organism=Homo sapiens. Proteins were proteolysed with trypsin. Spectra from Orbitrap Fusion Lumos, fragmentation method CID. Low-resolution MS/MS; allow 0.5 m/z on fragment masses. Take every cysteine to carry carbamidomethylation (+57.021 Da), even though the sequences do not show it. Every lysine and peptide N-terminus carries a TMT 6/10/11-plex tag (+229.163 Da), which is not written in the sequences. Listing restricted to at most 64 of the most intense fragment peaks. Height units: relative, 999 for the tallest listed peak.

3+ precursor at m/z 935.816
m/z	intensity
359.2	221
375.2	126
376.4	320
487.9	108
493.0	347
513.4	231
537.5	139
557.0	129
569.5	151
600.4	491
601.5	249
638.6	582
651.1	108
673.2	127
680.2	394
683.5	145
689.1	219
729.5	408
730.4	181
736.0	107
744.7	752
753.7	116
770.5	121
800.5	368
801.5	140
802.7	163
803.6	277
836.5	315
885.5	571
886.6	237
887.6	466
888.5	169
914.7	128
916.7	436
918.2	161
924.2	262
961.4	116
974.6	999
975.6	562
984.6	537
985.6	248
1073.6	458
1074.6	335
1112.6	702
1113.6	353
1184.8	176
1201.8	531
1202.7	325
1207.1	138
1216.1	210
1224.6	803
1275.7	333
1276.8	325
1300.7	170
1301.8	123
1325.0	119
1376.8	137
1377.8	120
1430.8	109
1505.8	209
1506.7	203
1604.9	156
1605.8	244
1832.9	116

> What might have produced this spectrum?
EPLNSDVQYTEVQVSSAESHK - 99%

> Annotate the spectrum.
974.6 [y7], 744.7 [b11-H2O 2+], 1112.6 [b8], 885.5 [b6], 975.6 [y7 isotope], 984.6 [b7], 1201.8 [y9], 600.4 [y3], 887.6 [y6], 1073.6 [y8], 916.7 [b14 2+], 729.5 [y4], 800.5 [y5], 1113.6 [b8 isotope], 493.0 [b7 2+], 1074.6 [y8 isotope], 1275.7 [b9], 1202.7 [y9 isotope], 1276.8 [b9 isotope], 376.4 [y1], 601.5 [y3 isotope], 985.6 [b7 isotope], 886.6 [b6 isotope], 513.4 [y2], 359.2 [b1], 689.1 [b10 2+], 1505.8 [b11], 1506.7 [b11 isotope], 730.4 [y4 isotope], 1184.8 [y9-NH3], 1300.7 [y10], 888.5 [y6 isotope], 1604.9 [b12], 569.5 [b3], 683.5 [b4], 801.5 [y5 isotope], 537.5 [y8 2+], 1376.8 [b10], 557.0 [b8 2+], 1301.8 [y10 isotope], 770.5 [b5], 1377.8 [b10 isotope], 753.7 [b11 2+], 961.4 [y15 2+], 651.1 [y10 2+], 487.9 [y7 2+]

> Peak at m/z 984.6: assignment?
m/z 984.6 is assigned as b7, that is, the first 7 residues (EPLNSDV), charge 1+.